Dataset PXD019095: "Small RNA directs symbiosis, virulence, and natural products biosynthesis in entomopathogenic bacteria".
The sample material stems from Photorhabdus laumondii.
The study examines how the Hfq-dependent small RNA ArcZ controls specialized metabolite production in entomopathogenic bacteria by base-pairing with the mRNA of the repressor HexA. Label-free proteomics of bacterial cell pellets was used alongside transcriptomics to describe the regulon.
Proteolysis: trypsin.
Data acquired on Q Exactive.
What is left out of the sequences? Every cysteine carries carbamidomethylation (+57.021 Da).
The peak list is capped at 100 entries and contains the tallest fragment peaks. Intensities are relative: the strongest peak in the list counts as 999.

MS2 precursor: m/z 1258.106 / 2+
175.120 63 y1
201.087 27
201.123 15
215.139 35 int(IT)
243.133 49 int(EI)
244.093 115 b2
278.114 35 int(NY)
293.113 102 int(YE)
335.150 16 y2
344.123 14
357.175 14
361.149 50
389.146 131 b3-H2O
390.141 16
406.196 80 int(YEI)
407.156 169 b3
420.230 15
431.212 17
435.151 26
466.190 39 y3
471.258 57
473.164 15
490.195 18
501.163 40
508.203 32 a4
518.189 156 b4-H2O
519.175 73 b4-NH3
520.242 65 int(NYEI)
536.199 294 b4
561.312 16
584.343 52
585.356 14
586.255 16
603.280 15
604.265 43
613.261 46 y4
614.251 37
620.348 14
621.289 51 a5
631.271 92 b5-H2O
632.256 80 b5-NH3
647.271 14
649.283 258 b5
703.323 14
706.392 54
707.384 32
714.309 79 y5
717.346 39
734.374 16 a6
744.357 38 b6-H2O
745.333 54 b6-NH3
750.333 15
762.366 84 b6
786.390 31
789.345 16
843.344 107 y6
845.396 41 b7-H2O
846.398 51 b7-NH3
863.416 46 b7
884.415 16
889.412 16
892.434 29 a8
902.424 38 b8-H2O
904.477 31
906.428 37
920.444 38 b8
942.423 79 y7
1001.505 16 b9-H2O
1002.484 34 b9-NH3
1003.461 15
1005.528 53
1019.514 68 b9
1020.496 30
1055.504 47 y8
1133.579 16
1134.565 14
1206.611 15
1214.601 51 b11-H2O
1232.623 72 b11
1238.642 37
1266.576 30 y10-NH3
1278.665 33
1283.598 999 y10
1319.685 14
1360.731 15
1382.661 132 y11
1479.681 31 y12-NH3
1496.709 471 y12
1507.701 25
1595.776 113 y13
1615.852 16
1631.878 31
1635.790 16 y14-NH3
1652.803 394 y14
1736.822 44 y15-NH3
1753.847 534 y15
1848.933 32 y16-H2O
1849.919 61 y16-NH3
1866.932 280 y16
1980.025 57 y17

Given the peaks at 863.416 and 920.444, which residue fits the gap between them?
The two peaks differ by 57.028; this matches glycine (G), residue mass 57.021.

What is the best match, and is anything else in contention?
ENYEIITGVNVPMLVETFMCR
Estimated probability: 0.99
Close rivals: nothing close

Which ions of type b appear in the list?
b2, b3, b4, b5, b6, b7, b8, b9 and b11.

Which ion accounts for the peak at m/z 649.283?
Peak m/z 649.283 -> b5: the first 5 residues (ENYEI), charge 1+.

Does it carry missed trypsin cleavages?
No, none.